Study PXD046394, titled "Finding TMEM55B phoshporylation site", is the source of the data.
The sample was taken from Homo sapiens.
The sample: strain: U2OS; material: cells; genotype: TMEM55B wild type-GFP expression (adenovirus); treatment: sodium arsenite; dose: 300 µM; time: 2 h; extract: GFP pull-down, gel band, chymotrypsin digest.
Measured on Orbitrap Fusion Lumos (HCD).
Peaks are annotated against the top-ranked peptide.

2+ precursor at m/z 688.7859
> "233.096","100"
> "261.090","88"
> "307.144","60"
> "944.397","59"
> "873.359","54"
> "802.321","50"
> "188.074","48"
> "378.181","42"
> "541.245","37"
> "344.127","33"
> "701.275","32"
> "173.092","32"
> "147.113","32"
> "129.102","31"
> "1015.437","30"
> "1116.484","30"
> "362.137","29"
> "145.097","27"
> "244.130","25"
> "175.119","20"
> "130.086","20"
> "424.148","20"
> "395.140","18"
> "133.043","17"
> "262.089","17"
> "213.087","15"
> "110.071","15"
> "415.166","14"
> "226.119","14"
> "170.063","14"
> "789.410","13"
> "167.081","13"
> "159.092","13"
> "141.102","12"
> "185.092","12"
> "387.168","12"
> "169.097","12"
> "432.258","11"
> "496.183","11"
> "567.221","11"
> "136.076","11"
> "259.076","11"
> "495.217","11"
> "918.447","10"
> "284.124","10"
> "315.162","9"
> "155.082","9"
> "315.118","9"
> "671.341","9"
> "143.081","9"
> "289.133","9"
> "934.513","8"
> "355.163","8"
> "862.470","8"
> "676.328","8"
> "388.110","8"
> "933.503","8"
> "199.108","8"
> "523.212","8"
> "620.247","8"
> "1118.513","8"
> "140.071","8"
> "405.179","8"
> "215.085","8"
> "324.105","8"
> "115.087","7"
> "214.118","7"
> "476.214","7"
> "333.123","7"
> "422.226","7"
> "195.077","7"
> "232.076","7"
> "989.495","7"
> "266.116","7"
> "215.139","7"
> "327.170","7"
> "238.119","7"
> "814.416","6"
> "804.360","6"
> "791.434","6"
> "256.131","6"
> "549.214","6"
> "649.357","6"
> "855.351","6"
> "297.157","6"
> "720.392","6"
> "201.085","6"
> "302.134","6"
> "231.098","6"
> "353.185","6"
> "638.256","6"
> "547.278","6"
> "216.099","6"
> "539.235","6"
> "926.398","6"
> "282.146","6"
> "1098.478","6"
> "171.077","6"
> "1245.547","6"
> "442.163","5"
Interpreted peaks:
115.087,int. AA-CO
129.102,y1-H2O
130.086,y1-NH3
133.043,imm. C(cam)
136.076,imm. Y
143.081,int. AA
145.097,int. TA-CO
147.113,y1
155.082,int. TA-H2O
173.092,int. TA
213.087,int. ET-H2O
214.118,int. AAA
226.119,int. TAA-H2O
231.098,int. ET
232.076,int. AC[Carbamidomethyl]
233.096,a2
244.130,int. TAA
261.090,b2
284.124,int. ETA-H2O
289.133,y2-H2O
302.134,int. ETA
307.144,y2
333.123,int. ATC[Carbamidomethyl]
344.127,b3-H2O
362.137,b3
378.181,y3
395.140,int. C[Carbamidomethyl]YA
415.166,b4-H2O
496.183,int. ATC[Carbamidomethyl]Y
541.245,y4
701.275,y5
802.321,y6
855.351,y7-H2O
873.359,y7
944.397,y8
1015.437,y9
1098.478,y10-H2O
1116.484,y10
Best candidate: METAAATC[Carbamidomethyl]YAC[Carbamidomethyl]K
Assignment confidence: 99%
Mods: carbamidomethylation on C8 and carbamidomethylation on C11; Molecular formula: C55H89N15O20S3; Calculated monoisotopic mass: 1375.5570 Da; Matched intensity: 63%; Backbone bonds with an ion: 10 of 11; From protein: Phospholipid-transporting ATPase IH (ATP11A, P98196); Position in protein: 691-702; Precursor neutral mass: 1375.557 Da